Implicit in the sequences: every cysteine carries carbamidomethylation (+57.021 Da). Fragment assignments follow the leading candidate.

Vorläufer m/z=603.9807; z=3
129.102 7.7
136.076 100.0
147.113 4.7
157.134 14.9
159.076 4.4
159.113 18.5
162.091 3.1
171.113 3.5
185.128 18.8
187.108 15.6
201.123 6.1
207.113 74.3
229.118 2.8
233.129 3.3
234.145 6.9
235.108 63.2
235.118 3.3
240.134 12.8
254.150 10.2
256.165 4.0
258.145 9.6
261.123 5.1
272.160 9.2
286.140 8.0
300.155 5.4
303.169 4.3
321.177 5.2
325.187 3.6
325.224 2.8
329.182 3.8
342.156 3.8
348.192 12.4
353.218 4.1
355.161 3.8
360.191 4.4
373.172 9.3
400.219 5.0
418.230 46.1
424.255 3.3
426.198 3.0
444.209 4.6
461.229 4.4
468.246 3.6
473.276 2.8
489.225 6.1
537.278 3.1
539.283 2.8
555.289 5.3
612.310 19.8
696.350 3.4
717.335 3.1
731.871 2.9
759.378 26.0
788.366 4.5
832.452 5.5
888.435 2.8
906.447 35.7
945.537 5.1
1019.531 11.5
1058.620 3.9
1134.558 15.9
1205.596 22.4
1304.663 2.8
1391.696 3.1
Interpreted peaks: y1 +K at 147.113, y2 +S at 234.145, y3 +S at 321.177, y4 +P at 418.230, y5 +H at 555.289, y6 +G at 612.310, y7 +F at 759.378, y8 +F at 906.447, y9 +I at 1019.531, y10 +D at 1134.558, y11 +A at 1205.596, y12 +V at 1304.663, y13 +S at 1391.696, y13^2 at 696.350, y14^2 +A at 731.871, b2 +YA at 235.108, b3 +L at 348.192, y1-H2O at 129.102, y3-H2O at 303.169, y4-H2O at 400.219, y5-H2O at 537.278, y8-H2O at 888.435, a2 at 207.113, internal AL-CO at 157.134, internal AS at 159.076, internal SV-CO at 159.113, internal VA at 171.113, internal AL at 185.128, internal SV at 187.108, internal DI-CO at 201.123, internal DI at 229.118, internal HP at 235.118, internal ASV-H2O at 240.134, internal LAS-H2O at 254.150, internal ALA at 256.165, internal ASV at 258.145, internal LAS at 272.160, internal VAD at 286.140, internal ADI at 300.155, internal ASVA at 329.182, internal FGH at 342.156, internal SVAD at 373.172, internal FFGH at 489.225, immonium Y at 136.076
Leading candidate: YALASVADIFFGHPSSK
Conf.: 99%
Modifications: none | Monoisotopic mass: 1808.9097 Da | Error: +5.8 ppm | Matched intensity: 90% | Observed mass: 1808.920 Da | Residues whose order the peaks leave open: Y1-A2

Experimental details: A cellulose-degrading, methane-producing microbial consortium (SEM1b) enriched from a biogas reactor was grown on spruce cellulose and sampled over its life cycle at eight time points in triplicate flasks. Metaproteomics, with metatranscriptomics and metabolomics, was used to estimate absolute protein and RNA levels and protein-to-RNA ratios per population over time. Sample conditions: organism: SEM1b microbial consortium (Ruminiclostridium thermocellum, Coprothermobacter proteolyticus, Methanothermobacter thermautotrophicus and others); material: cells from culture; medium: spruce cellulose medium; time: 23 h. Protein cleavage by trypsin. Acquisition: HCD on Q Exactive.